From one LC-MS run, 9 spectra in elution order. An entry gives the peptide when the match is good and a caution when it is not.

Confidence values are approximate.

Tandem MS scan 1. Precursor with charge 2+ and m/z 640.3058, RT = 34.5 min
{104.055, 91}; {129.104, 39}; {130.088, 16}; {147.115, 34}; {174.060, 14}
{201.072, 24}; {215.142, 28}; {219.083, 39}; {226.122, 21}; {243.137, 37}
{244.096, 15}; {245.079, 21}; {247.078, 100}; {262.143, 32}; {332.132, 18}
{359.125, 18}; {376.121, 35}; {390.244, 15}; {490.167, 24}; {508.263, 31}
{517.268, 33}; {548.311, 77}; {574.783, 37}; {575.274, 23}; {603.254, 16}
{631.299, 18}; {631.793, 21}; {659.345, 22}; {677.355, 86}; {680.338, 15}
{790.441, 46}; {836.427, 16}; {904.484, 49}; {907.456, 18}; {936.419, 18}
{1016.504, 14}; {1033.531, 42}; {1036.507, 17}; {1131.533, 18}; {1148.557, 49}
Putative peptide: MDENLEGTKDK (prob. 99%)
Modifications: none | Explained intensity: 86% | Termini: one end was not made by the enzyme
Fragment annotation: {"104.055": "Imm-M", "129.104": "y1-H2O", "130.088": "y1-NH3", "147.115": "y1", "215.142": "int. LE-CO", "219.083": "a2", "243.137": "int. LE", "244.096": "int. EN", "245.079": "int. DE", "247.078": "b2", "262.143": "y2", "359.125": "int. DEN", "376.121": "b3", "390.244": "y3", "490.167": "b4", "508.263": "y9-H2O 2+", "517.268": "y9 2+", "548.311": "y5", "574.783": "y10 2+", "603.254": "b5", "631.299": "precursor-H2O 2+", "631.793": "precursor-NH3 2+", "659.345": "y6-H2O", "677.355": "y6", "790.441": "y7", "904.484": "y8", "1016.504": "y9-NH3", "1033.531": "y9", "1131.533": "y10-NH3", "1148.557": "y10"}

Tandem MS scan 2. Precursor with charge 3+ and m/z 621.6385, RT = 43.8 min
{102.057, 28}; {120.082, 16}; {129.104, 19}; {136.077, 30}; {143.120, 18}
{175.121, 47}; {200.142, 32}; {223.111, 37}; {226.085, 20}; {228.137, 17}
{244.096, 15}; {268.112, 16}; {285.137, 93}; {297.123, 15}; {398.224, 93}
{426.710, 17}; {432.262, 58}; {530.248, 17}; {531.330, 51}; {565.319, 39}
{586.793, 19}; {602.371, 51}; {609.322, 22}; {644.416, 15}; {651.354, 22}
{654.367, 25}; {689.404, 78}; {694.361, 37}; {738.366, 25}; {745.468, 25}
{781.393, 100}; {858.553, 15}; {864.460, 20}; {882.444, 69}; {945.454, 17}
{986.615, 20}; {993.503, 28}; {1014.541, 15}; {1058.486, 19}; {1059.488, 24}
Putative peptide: FHLPNENQTSENYLR isolated at M+1 (prob. 90%); alternatively FHLPNENQ(deam)TSENYLR (prob. 5%)
Modifications: none | Explained intensity: 49%
Fragment annotation for the first candidate: {"102.057": "Imm-E", "120.082": "Imm-F", "136.077": "Imm-Y", "175.121": "y1", "226.085": "int. NE-H2O", "244.096": "int. NE", "285.137": "b2", "398.224": "b3", "426.710": "b7 2+", "565.319": "y4", "609.322": "b5", "694.361": "y5", "738.366": "b6", "781.393": "y6", "882.444": "y7"}

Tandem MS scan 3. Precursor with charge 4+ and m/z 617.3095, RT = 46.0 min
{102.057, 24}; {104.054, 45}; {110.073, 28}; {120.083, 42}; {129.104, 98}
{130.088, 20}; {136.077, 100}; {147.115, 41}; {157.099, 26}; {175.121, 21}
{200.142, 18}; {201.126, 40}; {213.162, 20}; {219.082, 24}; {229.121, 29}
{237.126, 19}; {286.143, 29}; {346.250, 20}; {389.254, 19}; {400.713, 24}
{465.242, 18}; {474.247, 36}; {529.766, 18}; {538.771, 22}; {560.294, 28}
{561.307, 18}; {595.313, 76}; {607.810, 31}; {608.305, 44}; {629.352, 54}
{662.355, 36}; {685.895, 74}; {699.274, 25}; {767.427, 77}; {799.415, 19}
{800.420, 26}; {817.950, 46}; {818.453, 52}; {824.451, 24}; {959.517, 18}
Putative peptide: M(ox)ATSYEMTYIVRPDLESDAKK isolated at M+2 (prob. 90%)
Modifications: oxidation on M1 | Explained intensity: 49%
Fragment annotation: {"102.057": "Imm-E", "104.054": "Imm-M", "129.104": "y1-H2O", "130.088": "y1-NH3", "136.077": "Imm-Y", "147.115": "y1", "219.082": "b2", "346.250": "y3", "629.352": "y11 2+", "685.895": "y12 2+", "699.274": "b6", "767.427": "y13 2+", "817.950": "y14 2+", "818.453": "y14 2+ 13C"}

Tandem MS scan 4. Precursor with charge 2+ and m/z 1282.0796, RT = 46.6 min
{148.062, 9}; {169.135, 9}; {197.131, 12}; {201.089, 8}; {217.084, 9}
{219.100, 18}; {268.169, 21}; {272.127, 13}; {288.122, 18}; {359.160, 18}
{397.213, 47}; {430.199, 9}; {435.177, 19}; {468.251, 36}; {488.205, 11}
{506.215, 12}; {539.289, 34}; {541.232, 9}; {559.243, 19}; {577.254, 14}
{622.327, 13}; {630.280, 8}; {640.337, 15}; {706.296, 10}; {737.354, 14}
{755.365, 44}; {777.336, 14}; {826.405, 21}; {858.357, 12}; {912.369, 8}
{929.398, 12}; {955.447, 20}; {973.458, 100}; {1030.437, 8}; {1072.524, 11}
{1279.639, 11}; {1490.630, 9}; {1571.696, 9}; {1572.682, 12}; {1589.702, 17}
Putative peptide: LEEENGGEATTTEEVPVAEAATDAE isolated at M+1 (prob. 99%)
Modifications: none | Explained intensity: 80%
Fragment annotation: {"148.062": "y1", "169.135": "int. VP-CO", "197.131": "int. VP", "201.089": "y2-H2O", "217.084": "int. TD", "219.100": "y2", "268.169": "int. PVA", "272.127": "int. AEA", "288.122": "int. ATD", "359.160": "int. GEAT", "397.213": "int. PVAE", "435.177": "y4", "468.251": "int. PVAEA", "488.205": "y5-H2O", "506.215": "y5", "539.289": "int. PVAEAA", "559.243": "y6-H2O", "577.254": "y6", "706.296": "y7", "777.336": "y8", "858.357": "b8", "912.369": "b9-NH3", "929.398": "b9", "955.447": "y10-H2O", "973.458": "y10", "1030.437": "b10", "1072.524": "y11", "1490.630": "b14", "1571.696": "b15-H2O", "1572.682": "b15-NH3", "1589.702": "b15"}

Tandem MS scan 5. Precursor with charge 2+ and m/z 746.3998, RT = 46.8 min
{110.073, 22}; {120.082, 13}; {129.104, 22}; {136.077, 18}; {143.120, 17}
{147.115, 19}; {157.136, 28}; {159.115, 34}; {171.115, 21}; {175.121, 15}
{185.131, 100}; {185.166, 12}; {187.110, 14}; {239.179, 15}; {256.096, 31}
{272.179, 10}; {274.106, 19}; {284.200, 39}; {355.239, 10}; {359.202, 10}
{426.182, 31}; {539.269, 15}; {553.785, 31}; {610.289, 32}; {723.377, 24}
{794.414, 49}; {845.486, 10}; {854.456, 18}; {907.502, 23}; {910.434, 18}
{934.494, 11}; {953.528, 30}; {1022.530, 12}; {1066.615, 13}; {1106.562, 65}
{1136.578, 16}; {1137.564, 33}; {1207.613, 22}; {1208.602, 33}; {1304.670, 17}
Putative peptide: IAVAN(deam)DIALGDQYK (prob. 80%); alternatively IAVANDIALGDQYK isolated at M+1 (prob. 15%)
Fragment annotation for the first candidate: {"129.104": "y1-H2O", "136.077": "Imm-Y", "143.120": "int. AV-CO", "147.115": "y1", "157.136": "a2", "171.115": "int. AV", "185.131": "b2", "284.200": "b3", "355.239": "b4", "610.289": "y5", "723.377": "y6", "794.414": "y7", "907.502": "y8", "1022.530": "y9", "1137.564": "y10", "1208.602": "y11"}

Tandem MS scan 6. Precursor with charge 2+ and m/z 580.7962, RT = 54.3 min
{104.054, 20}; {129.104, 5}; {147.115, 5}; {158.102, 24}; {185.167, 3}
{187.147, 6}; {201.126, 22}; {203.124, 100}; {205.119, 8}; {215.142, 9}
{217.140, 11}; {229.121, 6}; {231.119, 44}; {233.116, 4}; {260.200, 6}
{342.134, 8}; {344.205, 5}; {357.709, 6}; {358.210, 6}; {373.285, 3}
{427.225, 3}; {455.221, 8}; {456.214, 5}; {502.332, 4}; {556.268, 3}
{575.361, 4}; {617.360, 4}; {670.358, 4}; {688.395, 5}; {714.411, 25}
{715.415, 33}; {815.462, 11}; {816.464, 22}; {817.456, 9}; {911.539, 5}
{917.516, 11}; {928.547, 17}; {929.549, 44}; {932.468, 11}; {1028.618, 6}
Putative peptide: N(deam)LDEAVEELK (prob. 85%)
Modifications: deamidation on N1 | Explained intensity: 12%
Fragment annotation: {"129.104": "y1-H2O", "147.115": "y1", "201.126": "a2", "229.121": "b2", "260.200": "y2", "617.360": "y5", "688.395": "y6", "932.468": "y8"}

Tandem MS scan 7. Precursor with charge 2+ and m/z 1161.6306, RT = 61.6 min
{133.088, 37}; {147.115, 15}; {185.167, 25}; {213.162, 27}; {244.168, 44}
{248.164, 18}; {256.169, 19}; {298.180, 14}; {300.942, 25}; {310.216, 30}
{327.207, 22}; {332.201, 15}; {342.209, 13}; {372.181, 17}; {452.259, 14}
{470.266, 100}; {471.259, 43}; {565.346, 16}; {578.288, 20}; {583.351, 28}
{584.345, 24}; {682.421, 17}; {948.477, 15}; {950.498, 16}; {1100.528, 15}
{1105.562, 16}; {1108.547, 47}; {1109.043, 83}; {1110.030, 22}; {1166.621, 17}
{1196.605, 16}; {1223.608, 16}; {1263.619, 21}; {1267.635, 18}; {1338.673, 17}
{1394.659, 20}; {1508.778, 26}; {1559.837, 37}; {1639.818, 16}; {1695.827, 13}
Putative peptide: APVTTIVMGLAASM(ox)GTIIASSGEK isolated at M+1 (prob. 90%)
Modifications: oxidation on M14 | Explained intensity: 33%
Fragment annotation: {"147.115": "y1", "256.169": "int. LAA", "298.180": "int. PVT", "452.259": "b5-H2O", "470.266": "b5", "565.346": "b6-H2O", "578.288": "y6", "583.351": "b6", "682.421": "b7", "1196.605": "y12", "1267.635": "y13", "1338.673": "y14", "1508.778": "y16", "1639.818": "y17"}

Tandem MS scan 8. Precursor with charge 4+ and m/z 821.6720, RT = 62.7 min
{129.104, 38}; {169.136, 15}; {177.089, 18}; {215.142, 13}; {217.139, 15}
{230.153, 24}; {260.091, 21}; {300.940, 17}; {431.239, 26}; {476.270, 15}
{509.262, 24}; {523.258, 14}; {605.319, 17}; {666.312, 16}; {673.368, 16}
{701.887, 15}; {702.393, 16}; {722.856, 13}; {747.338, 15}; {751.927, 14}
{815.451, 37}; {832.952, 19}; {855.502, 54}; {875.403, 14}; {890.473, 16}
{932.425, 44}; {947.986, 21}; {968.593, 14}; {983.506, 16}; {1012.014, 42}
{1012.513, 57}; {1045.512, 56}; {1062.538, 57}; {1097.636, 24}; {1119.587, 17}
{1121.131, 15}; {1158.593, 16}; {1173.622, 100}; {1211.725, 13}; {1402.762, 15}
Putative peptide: SGDMDKIQGLITGADDYVTKPFNPLEVMAR isolated at M+2 (prob. 99%)
Modifications: none | Explained intensity: 65%
Fragment annotation: {"215.142": "int. IT", "230.153": "int. TK", "260.091": "b3", "476.270": "y4", "523.258": "b10 2+", "605.319": "y5", "701.887": "y12 2+", "702.393": "y12 2+ 13C", "747.338": "b7", "815.451": "y7", "832.952": "y14 2+", "875.403": "b8", "890.473": "y15 2+", "932.425": "b9", "947.986": "y16 2+", "983.506": "y17 2+", "1012.014": "y18 2+", "1012.513": "y18 2+ 13C", "1045.512": "b10", "1062.538": "y19 2+", "1158.593": "b11", "1173.622": "y10", "1402.762": "y12"}

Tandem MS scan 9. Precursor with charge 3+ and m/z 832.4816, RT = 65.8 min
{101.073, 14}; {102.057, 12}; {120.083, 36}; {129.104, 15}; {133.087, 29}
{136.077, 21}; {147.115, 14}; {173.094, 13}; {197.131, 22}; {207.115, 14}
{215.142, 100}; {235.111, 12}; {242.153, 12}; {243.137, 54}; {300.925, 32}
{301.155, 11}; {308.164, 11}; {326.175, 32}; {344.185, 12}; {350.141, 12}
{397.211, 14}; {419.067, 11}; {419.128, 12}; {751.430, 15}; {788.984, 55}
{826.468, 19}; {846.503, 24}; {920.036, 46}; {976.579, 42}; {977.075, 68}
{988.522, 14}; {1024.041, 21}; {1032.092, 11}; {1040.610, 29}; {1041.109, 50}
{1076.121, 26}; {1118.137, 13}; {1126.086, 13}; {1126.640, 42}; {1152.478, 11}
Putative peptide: EITAQLFDFRPLAIINHLNLR isolated at M+1 (prob. 90%)
Modifications: none | Explained intensity: 74%
Fragment annotation: {"101.073": "Imm-Q", "102.057": "a1", "120.083": "Imm-F", "173.094": "int. TA", "215.142": "a2", "242.153": "int. QL", "243.137": "b2", "301.155": "int. TAQ", "326.175": "b3-H2O", "344.185": "b3", "397.211": "b4-H2O", "751.430": "y19 3+", "788.984": "y13 2+", "826.468": "precursor-NH3 3+", "846.503": "y14 2+", "920.036": "y15 2+", "976.579": "y16 2+", "977.075": "y16 2+ 13C", "1032.092": "y17-NH3 2+", "1040.610": "y17 2+", "1041.109": "y17 2+ 13C", "1076.121": "y18 2+", "1118.137": "y19-NH3 2+", "1126.640": "y19 2+"}

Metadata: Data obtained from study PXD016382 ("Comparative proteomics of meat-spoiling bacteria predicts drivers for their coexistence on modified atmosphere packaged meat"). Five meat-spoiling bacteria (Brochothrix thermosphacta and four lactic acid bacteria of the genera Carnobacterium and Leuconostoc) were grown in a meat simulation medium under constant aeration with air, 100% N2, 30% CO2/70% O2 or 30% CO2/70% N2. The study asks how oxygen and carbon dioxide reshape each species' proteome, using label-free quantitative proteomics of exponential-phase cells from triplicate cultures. Experimental condition: material: bacterial cells; medium: meat simulation medium; time: exponential growth phase. Protease: trypsin. Note that the data were acquired on Q Exactive HF-X with HCD fragmentation.